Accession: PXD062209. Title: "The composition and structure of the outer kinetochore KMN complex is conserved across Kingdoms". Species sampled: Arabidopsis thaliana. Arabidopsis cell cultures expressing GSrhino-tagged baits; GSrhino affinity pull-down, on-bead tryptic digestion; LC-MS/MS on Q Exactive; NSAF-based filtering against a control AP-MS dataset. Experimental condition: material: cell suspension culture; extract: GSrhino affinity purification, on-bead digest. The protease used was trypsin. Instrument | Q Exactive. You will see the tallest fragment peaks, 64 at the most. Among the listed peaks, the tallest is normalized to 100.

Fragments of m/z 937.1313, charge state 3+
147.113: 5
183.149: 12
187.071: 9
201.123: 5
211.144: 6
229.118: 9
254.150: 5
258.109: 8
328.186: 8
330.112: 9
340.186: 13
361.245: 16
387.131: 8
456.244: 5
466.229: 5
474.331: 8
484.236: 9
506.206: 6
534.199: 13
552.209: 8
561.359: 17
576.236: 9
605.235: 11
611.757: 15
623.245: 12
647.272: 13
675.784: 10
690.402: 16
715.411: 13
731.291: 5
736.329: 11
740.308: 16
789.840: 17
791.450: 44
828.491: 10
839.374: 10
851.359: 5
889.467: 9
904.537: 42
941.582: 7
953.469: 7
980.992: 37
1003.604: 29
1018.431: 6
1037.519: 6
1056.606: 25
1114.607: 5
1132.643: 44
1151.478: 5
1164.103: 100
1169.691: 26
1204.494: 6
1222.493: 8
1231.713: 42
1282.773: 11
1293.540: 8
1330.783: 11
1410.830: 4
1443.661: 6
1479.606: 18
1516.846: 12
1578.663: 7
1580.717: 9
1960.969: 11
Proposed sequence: EAM(ox)GFALDNADAAGEVVEVLTESLTLK, probability 0.99
Modified residues: oxidation on M3
Chemical formula: C121H197N29O45S
Theoretical neutral mass: 2808.3739 Da
Mass error: -0.7 ppm
Bond coverage: 18 of 26
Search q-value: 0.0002
Peak annotations:
147.113: y1
187.071: int. AD
201.123: int. SL
229.118: int. LD
258.109: int. ADA
328.186: int. EVV
330.112: b3-H2O
361.245: y3
387.131: b4-H2O
474.331: y4
534.199: b5-H2O
552.209: b5
561.359: y5
605.235: b6-H2O
623.245: b6
690.402: y6
736.329: b7
791.450: y7
851.359: b8
904.537: y8
1003.604: y9
1018.431: b10-H2O
1037.519: y20++
1132.643: y10
1151.478: b11
1204.494: b12-H2O
1222.493: b12
1231.713: y11
1293.540: b13
1330.783: y12
1479.606: b15
1516.846: y14
1578.663: b16
Probable co-eluting peptide: FTTDQLLDLLQEAIVR (2+), giving y6 715.411, y7 828.491, y8 941.582, y9 1056.606, y10 1169.691, y11 1282.773, y12 1410.830